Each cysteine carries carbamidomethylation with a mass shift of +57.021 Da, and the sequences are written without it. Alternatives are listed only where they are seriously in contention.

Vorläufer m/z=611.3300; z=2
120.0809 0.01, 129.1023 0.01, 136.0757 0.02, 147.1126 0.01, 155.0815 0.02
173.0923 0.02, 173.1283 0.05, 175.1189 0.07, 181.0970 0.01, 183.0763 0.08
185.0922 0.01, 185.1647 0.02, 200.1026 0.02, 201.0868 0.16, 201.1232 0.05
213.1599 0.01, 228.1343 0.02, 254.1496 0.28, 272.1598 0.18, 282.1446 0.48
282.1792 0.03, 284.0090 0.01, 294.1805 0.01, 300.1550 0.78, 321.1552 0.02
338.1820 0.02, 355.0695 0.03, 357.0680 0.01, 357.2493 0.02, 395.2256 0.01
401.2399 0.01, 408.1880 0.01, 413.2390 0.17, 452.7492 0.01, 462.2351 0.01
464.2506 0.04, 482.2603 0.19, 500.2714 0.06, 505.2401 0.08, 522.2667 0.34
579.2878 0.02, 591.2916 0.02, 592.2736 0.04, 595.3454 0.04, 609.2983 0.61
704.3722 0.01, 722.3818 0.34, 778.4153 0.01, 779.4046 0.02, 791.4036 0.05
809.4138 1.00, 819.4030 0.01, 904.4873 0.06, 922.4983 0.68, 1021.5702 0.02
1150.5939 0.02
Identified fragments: y7 (809.4138) | b3 (300.1550) | y8 (922.4983) | y5 (609.2983) | b3-H2O (282.1446) | y6 (722.3818) | y4 (522.2667) | b5-H2O (482.2603) | a3 (272.1598) | b4 (413.2390) | b2 (201.0868) | y4-NH3 (505.2401) | b2-H2O (183.0763) | y1 (175.1189) | y8-H2O (904.4873) | b5 (500.2714) | int. TV (201.1232) | y7-H2O (791.4036) | int. TV-CO (173.1283) | b6-H2O (595.3454) | y5-NH3 (592.2736) | Y immonium (136.0757) | int. VL-CO (185.1647) | a2 (173.0923) | y9 (1021.5702) | y2 (338.1820) | y5-H2O (591.2916) | y2-NH3 (321.1552) | int. VL (213.1599) | b4-H2O (395.2256) | int. TVLS (401.2399) | y6-H2O (704.3722) | y8-H2O(2+) (452.7492) | y3-NH3 (408.1880) | int. SP (185.0922)
Likeliest peptide: (+42.01)-GTVLSLSPSYR [99%]
Elemental formula: C54H88N14O18
Calculated monoisotopic mass: 1220.6401 Da
Error: +4.4 ppm
Intensity explained: 90%
Bonds covered: 8 of 10
Source protein: Cyclin-dependent kinase 5 activator 1 (CDK5R1, Q15078)
Protein positions: 2-12
Neutral mass: 1220.645 Da

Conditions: Species sampled: Homo sapiens. Peptides were generated by digestion with trypsin. MS/MS fragmentation: HCD.